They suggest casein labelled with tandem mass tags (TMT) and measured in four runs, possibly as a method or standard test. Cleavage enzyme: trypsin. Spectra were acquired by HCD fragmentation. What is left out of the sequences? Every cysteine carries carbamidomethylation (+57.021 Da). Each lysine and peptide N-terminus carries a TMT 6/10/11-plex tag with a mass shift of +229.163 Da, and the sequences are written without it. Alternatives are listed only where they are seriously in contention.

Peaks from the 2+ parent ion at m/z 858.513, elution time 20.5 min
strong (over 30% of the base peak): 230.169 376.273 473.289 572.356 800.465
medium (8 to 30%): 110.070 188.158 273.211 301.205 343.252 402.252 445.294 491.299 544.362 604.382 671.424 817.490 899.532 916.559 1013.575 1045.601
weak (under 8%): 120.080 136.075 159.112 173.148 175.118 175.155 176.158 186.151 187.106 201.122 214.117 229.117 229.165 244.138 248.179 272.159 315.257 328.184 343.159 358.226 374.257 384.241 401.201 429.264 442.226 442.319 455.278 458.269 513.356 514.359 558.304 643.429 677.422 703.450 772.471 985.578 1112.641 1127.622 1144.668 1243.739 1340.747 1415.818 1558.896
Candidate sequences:
  ATAVVEVNVLDK, 0.99
Molecular formula: C71[13C]8H136N16[15N]2O23
Share of listed intensity explained: 80%
Bond coverage: 11 of 11
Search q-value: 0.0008
Observed mass: 1715.011 Da
Stretches of unproven order: none
Assigned peaks: y1 = 376.27; y2 = 491.30; y3 = 604.38; y4 = 703.45; y5 = 817.49; y6 = 916.56; y7 = 1045.60; y8 = 1144.67; y9 = 1243.74; y11 = 1415.82; b1 = 301.21; b2 = 402.25; b3 = 473.29; b4 = 572.36; b5 = 671.42; b6 = 800.47; b7 = 899.53; b8 = 1013.58; b9 = 1112.64; b11 = 1340.75; b2-H2O = 384.24; b3-H2O = 455.28; a1 = 273.21; a2 = 374.26; a3 = 445.29; a4 = 544.36; a5 = 643.43; a6 = 772.47; a8 = 985.58; int(VE-CO) = 201.12; int(VN) = 214.12; int(VE) = 229.12; int(TAV) = 272.16; int(VVE) = 328.18; int(EVN) = 343.16; int(VEVN) = 442.23; intact tag = 230.17